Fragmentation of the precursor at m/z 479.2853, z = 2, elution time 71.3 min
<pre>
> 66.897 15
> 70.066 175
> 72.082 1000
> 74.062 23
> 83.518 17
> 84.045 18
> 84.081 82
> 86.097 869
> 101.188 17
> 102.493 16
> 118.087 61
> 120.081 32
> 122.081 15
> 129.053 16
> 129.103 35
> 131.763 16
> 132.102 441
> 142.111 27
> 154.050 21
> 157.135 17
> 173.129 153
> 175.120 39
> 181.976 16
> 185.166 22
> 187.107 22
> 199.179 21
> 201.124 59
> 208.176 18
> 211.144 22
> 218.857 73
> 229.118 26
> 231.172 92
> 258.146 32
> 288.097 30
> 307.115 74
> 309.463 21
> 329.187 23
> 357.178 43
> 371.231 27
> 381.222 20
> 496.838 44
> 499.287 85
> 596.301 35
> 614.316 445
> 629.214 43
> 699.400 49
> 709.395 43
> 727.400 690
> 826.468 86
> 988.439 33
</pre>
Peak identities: {"y1": 132.10, "y2": 231.17, "b2": 258.15, "b3": 371.23, "b5": 499.29, "b6": 614.32, "b7": 727.40, "b8": 826.47, "b6-H2O": 596.30, "b7-H2O": 709.40, "a7": 699.40, "internal DL-CO": 201.12, "internal DL": 229.12, "internal IGAD": 357.18, "imm. V": 72.08, "imm. E-H2O": 84.05, "imm. K-NH3": 84.08, "imm. L/I": 86.10}
Sequence: KEIGADLVL [98%]
Modifications: none
Monoisotopic mass: 956.5542 Da
Error: +1.9 ppm
Bond coverage: 6 of 8
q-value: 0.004

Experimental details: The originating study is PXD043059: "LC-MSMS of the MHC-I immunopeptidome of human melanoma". Sample source (organism): Homo sapiens. Prep note: protease digestion skipped. The measurements were made on orbitrap.